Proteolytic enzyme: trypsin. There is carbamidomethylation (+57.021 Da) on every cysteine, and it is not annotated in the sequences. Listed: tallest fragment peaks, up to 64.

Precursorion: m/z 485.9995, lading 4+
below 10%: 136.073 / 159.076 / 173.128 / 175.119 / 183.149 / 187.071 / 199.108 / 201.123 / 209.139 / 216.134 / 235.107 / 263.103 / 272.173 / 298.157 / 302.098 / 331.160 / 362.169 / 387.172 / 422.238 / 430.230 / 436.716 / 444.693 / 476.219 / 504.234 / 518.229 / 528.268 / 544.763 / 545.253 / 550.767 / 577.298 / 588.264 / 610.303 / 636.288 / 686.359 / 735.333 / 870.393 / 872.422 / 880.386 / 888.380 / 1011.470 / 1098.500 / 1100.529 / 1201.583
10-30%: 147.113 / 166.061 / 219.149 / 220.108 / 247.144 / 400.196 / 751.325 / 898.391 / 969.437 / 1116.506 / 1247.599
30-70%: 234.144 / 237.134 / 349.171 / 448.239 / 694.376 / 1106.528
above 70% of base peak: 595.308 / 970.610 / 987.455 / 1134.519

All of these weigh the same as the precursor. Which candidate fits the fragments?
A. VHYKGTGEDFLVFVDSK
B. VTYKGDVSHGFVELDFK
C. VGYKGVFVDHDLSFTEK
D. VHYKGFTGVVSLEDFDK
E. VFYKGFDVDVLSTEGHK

Selected: A, VHYKGTGEDFLVFVDSK.

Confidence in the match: confident
Assigned peaks:
mz,ion
147.113,y1
234.144,y2
349.171,y3
448.239,y4
595.308,y5
298.157,y5++
694.376,y6
237.134,b2
400.196,b3
686.359,b6
872.422,b8
436.716,b8++
987.455,b9
1134.519,b10
1247.599,b11
216.134,y2-H2O
331.160,y3-H2O
430.230,y4-H2O
577.298,y5-H2O
969.437,b9-H2O
1116.506,b10-H2O
209.139,a2
1106.528,a10
159.076,int. GT
187.071,int. GE
219.149,int. VF-CO
235.107,int. DF-CO
247.144,int. VF
263.103,int. DF
302.098,int. GED
362.169,int. FVD
136.073,imm(Y)